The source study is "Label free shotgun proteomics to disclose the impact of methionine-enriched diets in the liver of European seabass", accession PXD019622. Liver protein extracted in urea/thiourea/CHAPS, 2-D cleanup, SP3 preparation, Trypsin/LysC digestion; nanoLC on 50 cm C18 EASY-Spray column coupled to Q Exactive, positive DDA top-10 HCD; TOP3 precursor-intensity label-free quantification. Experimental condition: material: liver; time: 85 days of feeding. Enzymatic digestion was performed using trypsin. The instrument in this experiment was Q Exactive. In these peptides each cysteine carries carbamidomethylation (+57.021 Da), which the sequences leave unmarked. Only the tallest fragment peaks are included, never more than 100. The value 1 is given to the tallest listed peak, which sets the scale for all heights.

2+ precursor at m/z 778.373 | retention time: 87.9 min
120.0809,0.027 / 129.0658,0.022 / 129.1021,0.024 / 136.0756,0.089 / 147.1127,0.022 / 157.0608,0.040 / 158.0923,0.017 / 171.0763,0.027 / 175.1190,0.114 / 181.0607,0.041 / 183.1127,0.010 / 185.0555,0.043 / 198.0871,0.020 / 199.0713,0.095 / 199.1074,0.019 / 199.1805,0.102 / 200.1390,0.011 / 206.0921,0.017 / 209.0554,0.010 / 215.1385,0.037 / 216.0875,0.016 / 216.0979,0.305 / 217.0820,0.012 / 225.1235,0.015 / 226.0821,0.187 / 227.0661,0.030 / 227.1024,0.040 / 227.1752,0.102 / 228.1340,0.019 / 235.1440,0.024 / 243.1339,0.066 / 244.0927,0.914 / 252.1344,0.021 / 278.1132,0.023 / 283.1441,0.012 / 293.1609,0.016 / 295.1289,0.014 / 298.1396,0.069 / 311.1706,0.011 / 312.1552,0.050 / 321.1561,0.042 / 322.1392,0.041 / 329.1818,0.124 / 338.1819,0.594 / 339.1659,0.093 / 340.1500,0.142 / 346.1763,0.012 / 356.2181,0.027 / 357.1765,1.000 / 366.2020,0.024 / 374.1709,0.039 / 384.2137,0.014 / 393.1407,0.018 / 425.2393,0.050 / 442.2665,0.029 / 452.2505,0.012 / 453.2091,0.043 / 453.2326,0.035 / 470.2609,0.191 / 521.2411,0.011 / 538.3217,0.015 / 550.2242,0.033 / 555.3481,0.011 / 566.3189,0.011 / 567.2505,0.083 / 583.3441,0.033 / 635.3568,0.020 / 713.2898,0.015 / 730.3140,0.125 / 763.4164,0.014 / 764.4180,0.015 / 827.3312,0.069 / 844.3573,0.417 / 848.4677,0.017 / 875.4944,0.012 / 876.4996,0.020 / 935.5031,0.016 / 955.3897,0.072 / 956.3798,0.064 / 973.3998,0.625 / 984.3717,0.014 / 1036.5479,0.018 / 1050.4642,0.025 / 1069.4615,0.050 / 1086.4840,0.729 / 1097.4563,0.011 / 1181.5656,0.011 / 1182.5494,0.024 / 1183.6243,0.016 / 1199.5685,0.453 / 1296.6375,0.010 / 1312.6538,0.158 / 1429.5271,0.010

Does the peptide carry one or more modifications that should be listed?
No, none to report.

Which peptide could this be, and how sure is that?
NELLLENYNDYR, almost certain

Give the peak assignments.
b3	357.1765
b2	244.0927
y8	1086.4840
y7	973.3998
y2	338.1819
y9	1199.5685
y6	844.3573
a2	216.0979
b4	470.2609
b2-H2O	226.0821
y10	1312.6538
b3-NH3	340.1500
y5	730.3140
a3	329.1818
y1	175.1190
internal LL-CO	199.1805
internal LL	227.1752
b3-H2O	339.1659
imm Y	136.0756
y4	567.2505
y7-H2O	955.3897
y6-NH3	827.3312
internal EL	243.1339
y7-NH3	956.3798
y8-NH3	1069.4615
y3	453.2091
y2-NH3	321.1561
internal EL-CO	215.1385
b4-NH3	453.2326
y4-NH3	550.2242
b5	583.3441
b2-NH3	227.0661
a4	442.2665
internal ELL	356.2181
y9-NH3	1182.5494
internal NY	278.1132
internal YND	393.1407
y1-NH3	158.0923
internal EL-H2O	225.1235
y5-NH3	713.2898
b4-H2O	452.2505
b5-NH3	566.3189
y9-H2O	1181.5656
a5	555.3481

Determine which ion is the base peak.
The identity of the m/z 357.1765 peak is b3: the first 3 residues (NEL), charge 1+.

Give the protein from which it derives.
Myosin-9 (LOC127357124, A0A8C4IEE6), residues 291 to 302.

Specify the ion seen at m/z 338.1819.
Identity of m/z 338.1819: y2 - the last 2 residues (YR), charge 1+.

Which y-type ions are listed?
y1, y2, y3, y4, y5, y6, y7, y8, y9 and y10.